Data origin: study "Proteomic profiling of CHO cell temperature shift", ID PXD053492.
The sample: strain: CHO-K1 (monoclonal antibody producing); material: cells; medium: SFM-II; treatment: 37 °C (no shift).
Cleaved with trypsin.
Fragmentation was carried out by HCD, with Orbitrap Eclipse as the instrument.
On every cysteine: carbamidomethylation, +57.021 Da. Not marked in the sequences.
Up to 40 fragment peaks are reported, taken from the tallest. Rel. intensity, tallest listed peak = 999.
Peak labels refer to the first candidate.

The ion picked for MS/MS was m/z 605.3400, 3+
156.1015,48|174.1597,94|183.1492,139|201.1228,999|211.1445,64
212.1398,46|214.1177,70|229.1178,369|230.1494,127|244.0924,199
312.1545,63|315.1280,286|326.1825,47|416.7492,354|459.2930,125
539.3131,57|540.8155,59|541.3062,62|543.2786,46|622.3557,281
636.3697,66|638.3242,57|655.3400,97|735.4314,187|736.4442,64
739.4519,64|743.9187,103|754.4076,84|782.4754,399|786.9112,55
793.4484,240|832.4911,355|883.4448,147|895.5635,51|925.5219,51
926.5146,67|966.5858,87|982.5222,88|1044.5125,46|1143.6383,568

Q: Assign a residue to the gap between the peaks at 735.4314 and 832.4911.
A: A difference of 97.0597 is observed; it matches proline (P), residue mass 97.0528.

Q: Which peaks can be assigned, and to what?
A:
459.2930	y4
230.1494	y4²⁺
622.3557	y5
735.4314	y6
832.4911	y7
416.7492	y7²⁺
1143.6383	y10
636.3697	y11²⁺
743.9187	y13²⁺
793.4484	y14²⁺
229.1178	b2
543.2786	b5
883.4448	b8
982.5222	b9
201.1228	a2
183.1492	internal PL-CO
211.1445	internal PL
214.1177	internal VN
312.1545	internal PDV

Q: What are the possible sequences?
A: DIVNTKPDVPLYAQLK (0.99)